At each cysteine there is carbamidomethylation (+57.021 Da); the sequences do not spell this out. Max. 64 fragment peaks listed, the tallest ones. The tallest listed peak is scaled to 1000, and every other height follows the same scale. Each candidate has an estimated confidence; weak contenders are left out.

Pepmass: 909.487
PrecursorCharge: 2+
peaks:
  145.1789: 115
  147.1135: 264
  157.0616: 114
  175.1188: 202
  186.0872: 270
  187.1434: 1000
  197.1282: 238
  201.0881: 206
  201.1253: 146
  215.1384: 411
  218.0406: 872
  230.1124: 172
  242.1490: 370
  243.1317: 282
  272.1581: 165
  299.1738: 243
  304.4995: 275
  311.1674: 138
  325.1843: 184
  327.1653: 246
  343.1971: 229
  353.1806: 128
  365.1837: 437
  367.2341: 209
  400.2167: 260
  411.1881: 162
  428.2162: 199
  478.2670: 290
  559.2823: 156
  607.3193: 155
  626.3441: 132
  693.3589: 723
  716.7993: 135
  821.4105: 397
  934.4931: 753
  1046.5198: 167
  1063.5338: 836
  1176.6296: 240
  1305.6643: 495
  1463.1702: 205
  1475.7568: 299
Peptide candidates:
1) TLQGLEIELQSQLSMK [70%]
2) TIQGLEIELQSQLSMK [30%]
Peak labels (top candidate): 187.1434 (a2) | 1063.5338 (y9) | 934.4931 (y8) | 693.3589 (y6) | 1305.6643 (y11) | 365.1837 (y3) | 215.1384 (b2) | 821.4105 (y7) | 242.1490 (int LQ) | 1475.7568 (y13) | 478.2670 (y4) | 243.1317 (int LE) | 186.0872 (int QG) | 147.1135 (y1) | 400.2167 (b4) | 1176.6296 (y10) | 197.1282 (b2-H2O) | 343.1971 (b3) | 325.1843 (b3-H2O) | 1046.5198 (y9-NH3)

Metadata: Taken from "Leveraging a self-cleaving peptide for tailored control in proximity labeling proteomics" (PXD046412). The sample was taken from Homo sapiens. Sample details: material: cells; extract: streptavidin pull-down of biotinylated proteins. The digestion used trypsin. These spectra were measured on Q Exactive HF. These are deconvoluted peaks, so an ion of higher charge, the precursor included, can appear at its 1+ m/z.